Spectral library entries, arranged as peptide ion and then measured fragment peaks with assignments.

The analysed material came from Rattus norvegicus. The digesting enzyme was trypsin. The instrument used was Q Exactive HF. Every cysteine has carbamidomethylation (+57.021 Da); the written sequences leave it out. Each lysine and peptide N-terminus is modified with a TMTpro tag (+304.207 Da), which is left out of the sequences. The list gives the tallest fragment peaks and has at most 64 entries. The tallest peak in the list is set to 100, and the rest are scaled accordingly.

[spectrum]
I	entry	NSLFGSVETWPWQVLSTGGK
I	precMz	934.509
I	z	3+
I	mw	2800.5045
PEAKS
Masse 120.081, Int. 12 (F immonium)
Masse 125.071, Int. 8
Masse 159.092, Int. 72 (W immonium)
Masse 228.134, Int. 7 (int(QV))
Masse 230.170, Int. 8
Masse 256.144, Int. 26 (int(WP-CO))
Masse 284.139, Int. 47 (int(WP))
Masse 301.166, Int. 16
Masse 305.214, Int. 8 (cleaved tag)
Masse 315.145, Int. 10 (int(WQ))
Masse 348.257, Int. 18
Masse 412.198, Int. 92 (int(PWQ))
Masse 419.257, Int. 7 (b1)
Masse 451.320, Int. 28 (y1)
Masse 483.272, Int. 8
Masse 506.289, Int. 9 (b2)
Masse 508.341, Int. 35 (y2)
Masse 511.266, Int. 32 (int(PWQV))
Masse 565.363, Int. 79 (y3)
Masse 619.373, Int. 37 (b3)
Masse 624.351, Int. 9 (int(PWQVL))
Masse 666.411, Int. 56 (y4)
Masse 668.356, Int. 7
Masse 717.422, Int. 17
Masse 735.432, Int. 7 (y5-H2O)
Masse 753.443, Int. 100 (y5)
Masse 766.442, Int. 49 (b4)
Masse 792.406, Int. 11
Masse 823.463, Int. 31 (b5)
Masse 849.427, Int. 27
Masse 866.526, Int. 76 (y6)
Masse 882.500, Int. 9 (a6)
Masse 892.484, Int. 42 (b6-H2O)
Masse 910.496, Int. 58 (b6)
Masse 962.510, Int. 7
Masse 965.595, Int. 32 (y7)
Masse 981.569, Int. 7 (a7)
Masse 991.553, Int. 35 (b7-H2O)
Masse 1009.564, Int. 45 (b7)
Masse 1012.490, Int. 14
Masse 1040.509, Int. 7
Masse 1045.548, Int. 25
Masse 1063.559, Int. 11
Masse 1093.656, Int. 12 (y8)
Masse 1138.607, Int. 70 (b8)
Masse 1144.616, Int. 9
Masse 1168.573, Int. 8
Masse 1195.631, Int. 12
Masse 1211.659, Int. 7 (a9)
Masse 1221.644, Int. 82 (b9-H2O)
Masse 1239.655, Int. 96 (b9)
Masse 1281.658, Int. 7
Masse 1363.736, Int. 10
Masse 1376.787, Int. 37 (y10)
Masse 1379.728, Int. 16
Masse 1381.711, Int. 9
Masse 1397.739, Int. 31 (a10)
Masse 1407.723, Int. 71 (b10-H2O)
Masse 1425.735, Int. 42 (b10)
Masse 1707.863, Int. 6
Masse 1739.917, Int. 7
Masse 1769.837, Int. 7
Masse 1874.968, Int. 15
Masse 1935.991, Int. 7 (b14)
Chance of being right: 0.99